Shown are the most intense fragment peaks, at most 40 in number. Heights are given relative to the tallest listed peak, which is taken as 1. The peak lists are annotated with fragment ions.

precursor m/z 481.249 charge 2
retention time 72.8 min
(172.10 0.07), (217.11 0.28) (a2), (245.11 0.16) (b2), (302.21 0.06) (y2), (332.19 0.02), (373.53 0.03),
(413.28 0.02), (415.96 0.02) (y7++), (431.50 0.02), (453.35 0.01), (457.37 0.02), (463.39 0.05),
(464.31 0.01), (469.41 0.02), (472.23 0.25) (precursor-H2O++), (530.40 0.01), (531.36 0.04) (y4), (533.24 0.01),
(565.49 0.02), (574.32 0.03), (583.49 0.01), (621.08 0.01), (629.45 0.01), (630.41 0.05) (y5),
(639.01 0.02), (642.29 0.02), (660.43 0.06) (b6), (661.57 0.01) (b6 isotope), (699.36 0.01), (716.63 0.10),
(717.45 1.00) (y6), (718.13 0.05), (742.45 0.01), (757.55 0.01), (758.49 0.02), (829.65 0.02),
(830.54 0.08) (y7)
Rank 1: MISVNDFK[+8.0142] 99%
Molecular formula: C36[13C]6H68N8[15N]2O13S
Theoretical neutral mass: 960.4830 Da
Matched intensity: 76%
Bond coverage: 5 of 7
Protein: Elongation factor P (efp, A6QH73)
Species: Staphylococcus aureus
Neutral mass: 960.483 Da
Stretches of unproven order: N5-D6, F7-K8

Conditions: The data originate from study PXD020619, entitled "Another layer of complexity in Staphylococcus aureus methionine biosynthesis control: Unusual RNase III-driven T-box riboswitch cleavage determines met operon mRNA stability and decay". Sample: Staphylococcus aureus subsp. aureus str. Newman. Proteolytic enzyme: trypsin. Fragmentation method: CID. The fragment scans are low resolution (about ±0.5 m/z).